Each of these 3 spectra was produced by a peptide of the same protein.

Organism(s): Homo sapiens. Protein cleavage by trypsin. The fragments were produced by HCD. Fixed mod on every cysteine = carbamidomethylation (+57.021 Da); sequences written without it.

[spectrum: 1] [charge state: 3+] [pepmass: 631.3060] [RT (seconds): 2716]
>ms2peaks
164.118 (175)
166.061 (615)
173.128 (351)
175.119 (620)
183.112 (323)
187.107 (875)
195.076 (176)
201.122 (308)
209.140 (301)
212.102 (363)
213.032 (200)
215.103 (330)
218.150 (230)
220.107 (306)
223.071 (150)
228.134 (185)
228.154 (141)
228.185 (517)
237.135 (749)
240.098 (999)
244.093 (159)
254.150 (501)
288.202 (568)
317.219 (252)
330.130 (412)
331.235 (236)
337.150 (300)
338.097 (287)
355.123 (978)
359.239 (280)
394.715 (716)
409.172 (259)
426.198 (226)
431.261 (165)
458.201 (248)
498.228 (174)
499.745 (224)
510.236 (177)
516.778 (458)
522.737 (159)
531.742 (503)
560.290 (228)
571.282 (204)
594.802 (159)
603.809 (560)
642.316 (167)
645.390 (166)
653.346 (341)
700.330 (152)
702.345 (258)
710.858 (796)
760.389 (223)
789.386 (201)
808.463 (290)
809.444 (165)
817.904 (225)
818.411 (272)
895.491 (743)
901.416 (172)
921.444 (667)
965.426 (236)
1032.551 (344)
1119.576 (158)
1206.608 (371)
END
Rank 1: EQDVDVSSHSYTINGLK (99%)
Explained peaks:
240.098 → b2-H2O
317.219 → y3
330.130 → internal-DVD
355.123 → b3-H2O
431.261 → y4
516.778 → y9^2+
560.290 → y10^2+
594.802 → y11-H2O^2+
603.809 → y11^2+
645.390 → y6
653.346 → y12^2+
702.345 → y13-NH3^2+
710.858 → y13^2+
760.389 → y14^2+
808.463 → y7
817.904 → y15^2+
818.411 → y15^2+ isotope
895.491 → y8
1032.551 → y9
1119.576 → y10
1206.608 → y11

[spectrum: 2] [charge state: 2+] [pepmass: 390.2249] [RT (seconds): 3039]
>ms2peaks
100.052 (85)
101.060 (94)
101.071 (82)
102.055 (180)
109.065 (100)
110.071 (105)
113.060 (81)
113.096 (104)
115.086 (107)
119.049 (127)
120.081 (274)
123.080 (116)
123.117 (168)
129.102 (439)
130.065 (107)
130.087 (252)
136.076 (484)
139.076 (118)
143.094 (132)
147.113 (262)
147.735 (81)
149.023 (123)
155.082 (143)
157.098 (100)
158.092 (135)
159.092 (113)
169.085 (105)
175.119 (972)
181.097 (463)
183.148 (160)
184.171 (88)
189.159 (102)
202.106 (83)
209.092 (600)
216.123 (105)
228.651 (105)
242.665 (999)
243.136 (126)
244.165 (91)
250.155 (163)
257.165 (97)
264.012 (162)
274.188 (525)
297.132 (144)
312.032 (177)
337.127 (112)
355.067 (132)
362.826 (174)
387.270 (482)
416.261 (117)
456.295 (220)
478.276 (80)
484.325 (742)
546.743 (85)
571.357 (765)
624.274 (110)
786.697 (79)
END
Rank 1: (-17.03)-QPSPLVR (99%)
Explained peaks:
101.071 → imm Q
158.092 → y1-NH3
175.119 → y1
181.097 → a2
209.092 → b2
242.665 → y4^2+
274.188 → y2
387.270 → y3
484.325 → y4
571.357 → y5

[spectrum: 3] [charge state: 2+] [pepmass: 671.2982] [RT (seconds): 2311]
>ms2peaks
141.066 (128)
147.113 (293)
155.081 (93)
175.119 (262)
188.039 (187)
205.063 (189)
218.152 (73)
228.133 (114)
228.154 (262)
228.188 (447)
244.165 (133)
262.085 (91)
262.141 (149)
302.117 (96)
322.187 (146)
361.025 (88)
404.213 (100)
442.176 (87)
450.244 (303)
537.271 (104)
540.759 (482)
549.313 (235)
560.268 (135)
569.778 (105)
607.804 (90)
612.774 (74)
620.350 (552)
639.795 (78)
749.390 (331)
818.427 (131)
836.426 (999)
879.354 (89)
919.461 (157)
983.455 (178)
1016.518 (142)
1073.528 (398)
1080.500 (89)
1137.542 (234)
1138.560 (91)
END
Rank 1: GM(+15.99)GPM(+15.99)SEAVQFR (99%)
Explained peaks:
141.066 → b2-CH4SO
155.081 → internal-GP
175.119 → y1
205.063 → b2
228.133 → internal-VQ
262.085 → b3
302.117 → internal-M(+15.99)GP
322.187 → y2
442.176 → b5-CH4SO
450.244 → y3
540.759 → y9^2+
549.313 → y4
560.268 → y10-H2O^2+
620.350 → y5
749.390 → y6
836.426 → y7
919.461 → y8-CH4SO
983.455 → y8
1016.518 → y9-CH4SO
1073.528 → y10-CH4SO
1080.500 → y9
1137.542 → y10

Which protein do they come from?
Neogenin (NEO1, Q92859).

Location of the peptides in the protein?
QPSPLVR (254-260), EQDVDVSSHSYTINGLK (584-600), GMGPMSEAVQFR (1039-1050).

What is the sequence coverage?
36 of 1461 residues; coverage 2%.